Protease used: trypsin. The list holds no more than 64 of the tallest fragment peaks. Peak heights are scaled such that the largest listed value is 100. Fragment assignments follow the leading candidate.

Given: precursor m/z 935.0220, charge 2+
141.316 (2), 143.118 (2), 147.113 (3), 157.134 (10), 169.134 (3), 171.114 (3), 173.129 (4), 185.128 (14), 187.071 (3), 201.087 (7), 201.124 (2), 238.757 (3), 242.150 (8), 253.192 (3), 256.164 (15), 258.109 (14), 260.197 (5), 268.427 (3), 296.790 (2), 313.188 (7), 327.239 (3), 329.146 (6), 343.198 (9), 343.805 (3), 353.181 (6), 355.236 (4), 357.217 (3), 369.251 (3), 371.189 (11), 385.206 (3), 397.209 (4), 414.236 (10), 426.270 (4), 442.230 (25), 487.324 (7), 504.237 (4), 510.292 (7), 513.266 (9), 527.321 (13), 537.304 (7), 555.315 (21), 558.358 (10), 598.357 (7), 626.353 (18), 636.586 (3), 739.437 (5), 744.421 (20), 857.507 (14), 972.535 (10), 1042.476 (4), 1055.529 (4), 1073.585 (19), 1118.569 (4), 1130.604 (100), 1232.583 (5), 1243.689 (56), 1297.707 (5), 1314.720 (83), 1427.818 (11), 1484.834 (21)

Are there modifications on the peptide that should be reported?
No, none.

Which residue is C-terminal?
That is lysine (K).

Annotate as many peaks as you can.
- 147.113: y1 +K
- 260.197: y2 +L
- 487.324: y4 +NL
- 558.358: y5 +A
- 744.421: y7 +GE
- 857.507: y8 +I
- 972.535: y9 +D
- 1073.585: y10 +T
- 537.304: y10^2
- 1130.604: y11 +G
- 1243.689: y12 +L
- 1314.720: y13 +A
- 1427.818: y14 +I
- 1484.834: y15 +G
- 185.128: b2 +AI
- 256.164: b3 +A
- 385.206: b4 +E
- 442.230: b5 +G
- 555.315: b6 +I
- 626.353: b7 +A
- 739.437: b8 +L
- 1297.707: y13-NH3
- 157.134: a2
- 414.236: a5
- 527.321: a6
- 598.357: a7
- 143.118: GI-CO internal
- 171.114: GI internal
- 187.071: EG internal
- 201.087: AE internal
- 242.150: GIA internal
- 258.109: AEG internal
- 343.198: ALGT internal
- 355.236: GIAL internal

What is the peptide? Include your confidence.
AIAEGIALGTDIGEANLLK - 99%